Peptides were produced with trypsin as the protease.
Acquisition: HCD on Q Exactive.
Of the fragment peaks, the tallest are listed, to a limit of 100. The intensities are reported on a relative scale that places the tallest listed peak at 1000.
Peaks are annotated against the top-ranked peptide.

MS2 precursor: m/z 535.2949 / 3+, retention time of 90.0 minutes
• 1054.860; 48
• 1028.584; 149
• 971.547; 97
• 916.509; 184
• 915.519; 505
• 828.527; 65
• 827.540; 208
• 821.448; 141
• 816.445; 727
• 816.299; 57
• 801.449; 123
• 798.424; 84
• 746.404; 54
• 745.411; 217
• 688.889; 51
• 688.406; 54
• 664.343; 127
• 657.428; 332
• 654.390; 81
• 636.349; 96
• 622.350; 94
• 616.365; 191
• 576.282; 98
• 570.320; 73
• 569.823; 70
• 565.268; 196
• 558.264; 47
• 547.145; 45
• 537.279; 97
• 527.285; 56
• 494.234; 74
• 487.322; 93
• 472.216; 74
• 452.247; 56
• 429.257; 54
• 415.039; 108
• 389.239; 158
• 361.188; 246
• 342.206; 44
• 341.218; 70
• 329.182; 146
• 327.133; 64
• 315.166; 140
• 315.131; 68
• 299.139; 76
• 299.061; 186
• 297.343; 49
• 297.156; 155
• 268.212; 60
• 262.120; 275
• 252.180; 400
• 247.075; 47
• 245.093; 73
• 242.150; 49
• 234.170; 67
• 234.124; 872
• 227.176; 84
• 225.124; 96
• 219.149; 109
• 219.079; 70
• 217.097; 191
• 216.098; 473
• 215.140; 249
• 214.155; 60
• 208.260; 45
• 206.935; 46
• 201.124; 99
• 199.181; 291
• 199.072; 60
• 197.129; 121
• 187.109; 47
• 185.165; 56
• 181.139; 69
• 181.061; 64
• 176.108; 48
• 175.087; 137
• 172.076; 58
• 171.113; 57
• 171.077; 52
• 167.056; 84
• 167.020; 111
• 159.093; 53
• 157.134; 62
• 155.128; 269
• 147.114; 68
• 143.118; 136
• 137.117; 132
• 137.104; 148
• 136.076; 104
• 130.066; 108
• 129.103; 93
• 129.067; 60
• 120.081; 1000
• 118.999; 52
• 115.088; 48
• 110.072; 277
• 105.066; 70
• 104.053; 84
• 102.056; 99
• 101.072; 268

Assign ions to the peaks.
155.128 y1, 252.180 y2, 389.239 y3, 616.365 y5, 745.411 y6, 816.445 y7, 915.519 y8, 622.350 y11^2, 262.120 b2, 361.188 b3, 576.282 b5, 137.117 y1-H2O, 234.170 y2-H2O, 569.823 y10-H2O^2, 570.320 y10-NH3^2, 245.093 b2-NH3, 558.264 b5-H2O, 234.124 a2, 143.118 int(VA-CO), 171.113 int(VA), 187.109 int(VS), 214.155 int(QI-CO), 216.098 int(SQ), 242.150 int(QI), 297.156 int(VSQ-H2O), 315.131 int(AEN), 315.166 int(VSQ), 329.182 int(SQI), 341.218 int(QIV), 494.234 int(ENLH), 101.072 Q immonium, 102.056 E immonium, 110.072 H immonium, 120.081 F immonium

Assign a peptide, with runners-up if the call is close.
#1 NFVSQIVAENLHPK[+8.0142] | 0.99